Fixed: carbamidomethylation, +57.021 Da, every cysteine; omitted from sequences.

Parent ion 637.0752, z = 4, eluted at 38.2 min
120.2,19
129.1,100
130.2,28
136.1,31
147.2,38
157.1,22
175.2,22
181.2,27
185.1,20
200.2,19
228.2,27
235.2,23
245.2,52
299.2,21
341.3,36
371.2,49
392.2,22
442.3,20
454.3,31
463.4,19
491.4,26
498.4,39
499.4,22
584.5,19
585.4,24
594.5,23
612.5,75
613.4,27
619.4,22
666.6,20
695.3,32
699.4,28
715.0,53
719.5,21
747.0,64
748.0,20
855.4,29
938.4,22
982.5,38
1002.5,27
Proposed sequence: KVIISAPSADAPM(+15.99)FVM(+15.99)GVNHETAK
How sure: good
Molecular formula: C111H181N29O35S2 | Calculated monoisotopic mass: 2544.2716 Da | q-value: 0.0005 | Residues whose order the peaks leave open: K1-V2, S5-A6, P7-D10, P12-V15, G17-V18, H20-A23
Peak identities:
y1-H2O 129.1
b6 612.5
y13 2+ 747.0
y13 3+ 498.4
y1 147.2
b10 982.5
b3 341.3
b4 454.3
y8 855.4
y6 699.4
b6 isotope 613.4
b2 228.2
y9 1002.5
y5 585.4
b6-H2O 594.5
immonium F 120.2
a2 or y2-H2O 200.2

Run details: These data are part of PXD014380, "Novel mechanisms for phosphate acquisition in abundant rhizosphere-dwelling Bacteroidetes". The sample was obtained from Flavobacterium sp. 316. Cultures in Minimal A medium (glucose) with 1.4 mM or 50 µM KH2PO4, harvested mid-exponential (~18 h); tryptic peptides, nanoLC reversed phase C18 (PepMap), Orbitrap Fusion, HCD with ion trap MS2, label-free quantification (MaxQuant). Experimental condition: strain: DSM2064 (UW101); treatment: phosphate replete; dose: 1.4 mM KH2PO4; medium: Minimal A medium with glucose. Digestion: trypsin. Acquired on Orbitrap Fusion ETD. Expect fragment mass errors of up to 0.5 m/z.